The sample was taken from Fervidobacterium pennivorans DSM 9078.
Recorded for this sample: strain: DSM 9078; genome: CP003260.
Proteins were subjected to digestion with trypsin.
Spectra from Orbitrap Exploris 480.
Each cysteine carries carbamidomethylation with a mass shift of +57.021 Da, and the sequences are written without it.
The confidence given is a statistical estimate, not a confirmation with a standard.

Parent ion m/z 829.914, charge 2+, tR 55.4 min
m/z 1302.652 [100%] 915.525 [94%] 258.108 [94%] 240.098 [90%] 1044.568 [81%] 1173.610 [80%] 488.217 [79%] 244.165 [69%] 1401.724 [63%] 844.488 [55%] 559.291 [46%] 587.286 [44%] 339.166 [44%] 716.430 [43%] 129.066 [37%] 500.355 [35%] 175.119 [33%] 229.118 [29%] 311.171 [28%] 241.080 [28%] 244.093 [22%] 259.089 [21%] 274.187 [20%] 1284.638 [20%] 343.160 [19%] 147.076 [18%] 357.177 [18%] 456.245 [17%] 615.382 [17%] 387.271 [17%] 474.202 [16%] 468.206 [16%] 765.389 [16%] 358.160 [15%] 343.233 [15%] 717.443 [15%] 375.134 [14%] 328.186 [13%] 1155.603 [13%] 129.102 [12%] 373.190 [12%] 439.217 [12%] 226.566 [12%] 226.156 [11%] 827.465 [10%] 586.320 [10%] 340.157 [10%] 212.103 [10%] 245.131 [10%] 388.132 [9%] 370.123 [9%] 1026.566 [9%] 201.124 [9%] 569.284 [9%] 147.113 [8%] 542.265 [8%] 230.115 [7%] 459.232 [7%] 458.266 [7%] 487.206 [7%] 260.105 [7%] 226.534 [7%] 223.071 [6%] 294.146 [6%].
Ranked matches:
* EQVEEEAQTDLIVR (confidence 99%)
Modified residues: none
Elemental formula: C69H115N19O28
Calculated monoisotopic mass: 1657.8159 Da
Bonds covered: 13 of 13
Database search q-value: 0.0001
From protein: Ferritin (Ferpe_0764, H9UBI8)
Measured neutral mass: 1657.813 Da
Order taken from the database: none
Fragment ions: 175.12 = y1, 201.12 = int(VE-CO), 229.12 = int(VE), 230.12 = a2, 240.10 = b2-H2O, 241.08 = b2-NH3, 258.11 = b2, 274.19 = y2, 339.17 = b3-H2O, 357.18 = b3, 358.16 = int(VEE), 370.12 = int(EEE-H2O), 387.27 = y3, 388.13 = int(EEE), 458.27 = y8^2, 468.21 = b4-H2O, 487.21 = int(VEEE), 500.36 = y4, 615.38 = y5, 716.43 = y6, 765.39 = y13^2, 827.47 = y7-NH3, 844.49 = y7, 915.53 = y8, 1026.57 = y9-H2O, 1044.57 = y9, 1155.60 = y10-H2O, 1173.61 = y10, 1284.64 = y11-H2O, 1302.65 = y11, 1401.72 = y12